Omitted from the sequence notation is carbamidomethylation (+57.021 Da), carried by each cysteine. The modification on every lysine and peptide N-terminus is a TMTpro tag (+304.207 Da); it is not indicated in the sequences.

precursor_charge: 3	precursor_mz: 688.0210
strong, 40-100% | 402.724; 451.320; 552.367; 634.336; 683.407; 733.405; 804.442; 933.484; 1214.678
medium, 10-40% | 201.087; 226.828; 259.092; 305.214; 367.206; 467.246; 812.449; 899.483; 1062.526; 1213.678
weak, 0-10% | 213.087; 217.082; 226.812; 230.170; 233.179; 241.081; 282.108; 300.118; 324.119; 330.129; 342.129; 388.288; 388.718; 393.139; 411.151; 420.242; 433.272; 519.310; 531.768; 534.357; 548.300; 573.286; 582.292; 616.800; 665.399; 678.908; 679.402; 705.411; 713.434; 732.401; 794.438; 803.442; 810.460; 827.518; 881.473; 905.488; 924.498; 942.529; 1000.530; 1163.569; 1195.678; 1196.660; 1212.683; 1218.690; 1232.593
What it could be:
* DVDVAEETSEMTK: confident
PTMs: only the fixed ones
Formula: C74[13C]14H146N16[15N]4O33S
Bonds covered: 12 of 12
From protein: Flagellin (flaA, Q6MQQ2)
Location: 238-250
Taxon: Bdellovibrio bacteriovorus
Neutral mass: 2061.041 Da
Order taken from the database: none
What each peak is:
- y1, 451.320
- y2, 552.367
- y3, 683.407
- y4, 812.449
- y5, 899.483
- y6, 1000.530
- b1, 420.242
- b2, 519.310
- b3, 634.336
- b4, 733.405
- b5, 804.442
- b6, 933.484
- b7, 1062.526
- b8, 1163.569
- y2-H2O, 534.357
- y3-H2O, 665.399
- y4-H2O, 794.438
- y5-H2O, 881.473
- b9-H2O, 1232.593
- a4, 705.411
- a6, 905.488
- AE internal, 201.087
- SE internal, 217.082
- EE-H2O internal, 241.081
- EE internal, 259.092
- AEE internal, 330.129
- cleaved tag, 305.214

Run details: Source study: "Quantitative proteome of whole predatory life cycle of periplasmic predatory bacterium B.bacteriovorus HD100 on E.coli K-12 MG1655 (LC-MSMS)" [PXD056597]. Biological source: Bdellovibrio bacteriovorus HD100. Conditions of this sample: strain: HD100 and K-12 MG1655; material: cell pellet; genotype: wild type; medium: Ca/HEPES buffer. Digestion was done with trypsin. Instrument | Orbitrap Fusion Lumos.